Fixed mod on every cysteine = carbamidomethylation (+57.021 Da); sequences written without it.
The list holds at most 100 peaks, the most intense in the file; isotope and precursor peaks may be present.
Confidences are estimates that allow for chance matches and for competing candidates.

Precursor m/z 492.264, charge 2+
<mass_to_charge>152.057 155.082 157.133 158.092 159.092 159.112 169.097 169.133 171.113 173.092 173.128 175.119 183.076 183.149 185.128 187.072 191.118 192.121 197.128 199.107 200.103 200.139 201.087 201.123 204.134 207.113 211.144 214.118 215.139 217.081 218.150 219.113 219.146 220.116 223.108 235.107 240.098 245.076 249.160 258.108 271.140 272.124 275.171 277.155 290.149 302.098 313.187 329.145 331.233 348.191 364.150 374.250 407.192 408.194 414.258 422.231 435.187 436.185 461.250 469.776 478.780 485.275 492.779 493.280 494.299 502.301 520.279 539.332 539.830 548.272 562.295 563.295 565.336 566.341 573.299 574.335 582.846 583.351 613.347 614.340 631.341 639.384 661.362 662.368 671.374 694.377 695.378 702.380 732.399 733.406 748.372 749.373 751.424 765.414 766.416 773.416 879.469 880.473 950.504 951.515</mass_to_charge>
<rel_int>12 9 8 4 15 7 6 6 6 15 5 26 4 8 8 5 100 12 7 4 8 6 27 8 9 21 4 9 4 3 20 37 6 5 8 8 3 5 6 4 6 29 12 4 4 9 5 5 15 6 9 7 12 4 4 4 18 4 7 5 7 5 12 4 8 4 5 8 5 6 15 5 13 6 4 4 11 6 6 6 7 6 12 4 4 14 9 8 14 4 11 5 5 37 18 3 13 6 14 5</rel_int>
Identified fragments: 218.150 = y2 +AK | 331.233 = y3 +I | 494.299 = y4 +Y | 565.336 = y5 +A | 694.377 = y6 +E | 765.414 = y7 +A | 219.113 = b2 +AF | 290.149 = b3 +A | 200.139 = y2-H2O | 201.123 = y2-NH3 | 748.372 = b7-H2O | 191.118 = a2 | 272.124 = AEA internal | 348.191 = AYI internal | 364.150 = EAY internal | 435.187 = AEAY internal | 192.121 = a2 13C | 220.116 = b2 13C | 566.341 = y5 13C | 695.378 = y6 13C | 749.373 = b7-H2O 13C | 766.416 = y7 13C
ID: AFAEAYIAK
Match probability: 0.99
Modifications: none | Elemental formula: C47H70N10O13 | Theoretical neutral mass: 982.5124 Da | Explained intensity: 40% | Bonds covered: 6 of 8 | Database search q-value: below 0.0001 | Protein match: Branched-chain amino acid ABC transporter, periplasmic substrate-binding protein (SPO0825, Q5LV77) | Protein's organism: Ruegeria pomeroyi | Residues whose order the peaks leave open: A1-F2, A8-K9
Looks chimeric with: AAAAQLAFASAEAKR (3+, m/z 492.60): 175.119 = y1 | 214.118 = b3 | 374.250 = y3 | 661.362 = y6 | 732.399 = y7 | 879.469 = y8 | 950.504 = y9

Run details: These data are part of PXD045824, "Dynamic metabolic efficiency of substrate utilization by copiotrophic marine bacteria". Species in the dataset: Alteromonas macleodii and Ruegeria pomeroyi DSS-3. Protein digestion was performed with trypsin. Spectrometer: Orbitrap Fusion.